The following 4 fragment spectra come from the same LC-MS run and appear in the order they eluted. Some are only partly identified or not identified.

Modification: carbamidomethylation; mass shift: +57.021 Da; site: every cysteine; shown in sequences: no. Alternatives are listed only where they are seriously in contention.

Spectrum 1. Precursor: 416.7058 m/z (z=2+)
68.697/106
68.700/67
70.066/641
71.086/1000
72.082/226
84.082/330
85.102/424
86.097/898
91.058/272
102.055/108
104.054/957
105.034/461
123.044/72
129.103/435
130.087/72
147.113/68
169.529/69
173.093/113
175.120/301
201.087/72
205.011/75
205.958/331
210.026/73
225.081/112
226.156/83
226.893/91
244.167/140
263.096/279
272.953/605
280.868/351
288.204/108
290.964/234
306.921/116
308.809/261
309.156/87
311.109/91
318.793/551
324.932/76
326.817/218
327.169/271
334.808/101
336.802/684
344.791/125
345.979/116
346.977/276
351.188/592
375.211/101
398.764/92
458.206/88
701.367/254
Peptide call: MPTQMPK, 65%
Fragment matches:
- 70.066: Imm-P
- 84.082: Imm-K-NH3
- 104.054: Imm-M
- 129.103: y1-H2O
- 130.087: y1-NH3
- 147.113: y1
- 226.156: y2-H2O
- 244.167: y2
- 309.156: internal PTQ-H2O
- 327.169: internal PTQ
- 351.188: y6²⁺
- 375.211: y3
- 458.206: b4
- 701.367: y6

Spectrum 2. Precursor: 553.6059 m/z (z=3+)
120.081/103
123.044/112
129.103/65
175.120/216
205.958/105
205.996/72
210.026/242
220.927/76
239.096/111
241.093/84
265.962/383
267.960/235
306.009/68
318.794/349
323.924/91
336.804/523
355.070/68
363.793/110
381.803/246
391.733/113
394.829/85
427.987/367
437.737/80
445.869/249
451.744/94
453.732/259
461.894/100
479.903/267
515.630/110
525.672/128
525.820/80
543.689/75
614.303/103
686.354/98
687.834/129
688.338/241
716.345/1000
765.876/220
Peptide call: GAVGFNTFRGYQGER, 90%
Precursor error: -0.1 ppm; Stretches of unproven order: G1-A2, N6-E14
Fragment matches:
- 120.081: Imm-F
- 175.120: y1
- 614.303: y10²⁺
- 687.834: y11²⁺
- 716.345: y12²⁺
- 765.876: y13²⁺

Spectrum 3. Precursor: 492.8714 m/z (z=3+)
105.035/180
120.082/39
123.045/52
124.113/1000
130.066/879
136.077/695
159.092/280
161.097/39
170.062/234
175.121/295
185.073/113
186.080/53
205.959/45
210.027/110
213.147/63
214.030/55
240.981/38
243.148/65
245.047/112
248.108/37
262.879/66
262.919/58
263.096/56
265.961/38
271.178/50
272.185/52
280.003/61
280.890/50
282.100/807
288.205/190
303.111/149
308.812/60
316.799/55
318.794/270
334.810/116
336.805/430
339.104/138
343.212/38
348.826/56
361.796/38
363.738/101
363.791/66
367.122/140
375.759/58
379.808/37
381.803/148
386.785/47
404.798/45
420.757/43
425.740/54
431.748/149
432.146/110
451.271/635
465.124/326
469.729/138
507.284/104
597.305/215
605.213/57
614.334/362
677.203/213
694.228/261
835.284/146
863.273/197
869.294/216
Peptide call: unassigned

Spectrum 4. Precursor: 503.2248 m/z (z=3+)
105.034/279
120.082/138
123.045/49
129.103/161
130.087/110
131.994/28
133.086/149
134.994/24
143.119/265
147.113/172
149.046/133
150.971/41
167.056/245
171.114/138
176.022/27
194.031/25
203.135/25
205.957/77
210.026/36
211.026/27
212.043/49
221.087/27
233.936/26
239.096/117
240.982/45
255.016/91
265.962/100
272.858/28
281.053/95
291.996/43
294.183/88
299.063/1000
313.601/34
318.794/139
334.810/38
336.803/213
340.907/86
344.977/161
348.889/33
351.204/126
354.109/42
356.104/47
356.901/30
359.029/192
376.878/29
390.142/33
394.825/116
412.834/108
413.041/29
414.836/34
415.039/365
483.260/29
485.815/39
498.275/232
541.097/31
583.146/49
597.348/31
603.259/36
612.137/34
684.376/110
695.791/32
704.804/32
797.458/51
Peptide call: no reliable match

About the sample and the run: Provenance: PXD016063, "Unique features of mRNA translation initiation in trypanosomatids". Organisms in this study: Leishmania tarentolae and Trypanosoma cruzi strain CL Brener. The study determines the cryo-EM structure of the 43S pre-initiation complex from Trypanosoma cruzi and compares features with mammals. Mass spectrometry identified the protein composition of purified initiation complexes, including a kinetoplastid-specific DDX60-like helicase. The digestion used trypsin. Note that the instrument was Q Exactive.